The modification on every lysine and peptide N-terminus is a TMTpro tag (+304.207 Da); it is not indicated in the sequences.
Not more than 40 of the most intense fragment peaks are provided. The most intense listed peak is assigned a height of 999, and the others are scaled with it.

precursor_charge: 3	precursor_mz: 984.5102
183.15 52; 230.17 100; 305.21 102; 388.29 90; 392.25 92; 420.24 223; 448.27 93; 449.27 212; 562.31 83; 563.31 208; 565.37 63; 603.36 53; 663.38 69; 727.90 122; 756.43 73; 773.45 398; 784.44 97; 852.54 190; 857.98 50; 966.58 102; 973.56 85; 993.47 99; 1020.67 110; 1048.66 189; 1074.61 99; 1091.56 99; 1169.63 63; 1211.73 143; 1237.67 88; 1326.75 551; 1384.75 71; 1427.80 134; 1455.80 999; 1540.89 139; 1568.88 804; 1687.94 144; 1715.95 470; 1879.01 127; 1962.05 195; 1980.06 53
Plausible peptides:
1. LESEDDVSQAFLEAVAEEKPH (prob. 60%)
Fragment ions: [(993.47, "b6"), (305.21, "intact tag")]

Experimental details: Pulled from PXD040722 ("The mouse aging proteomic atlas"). The sample was sourced from Mus musculus. Sample conditions: strain: C57BL/6J; genotype: wild type; mixed in run: ages 6, 15, 24 and 30 months. Digestion protease: trypsin. Measured on Orbitrap Fusion Lumos.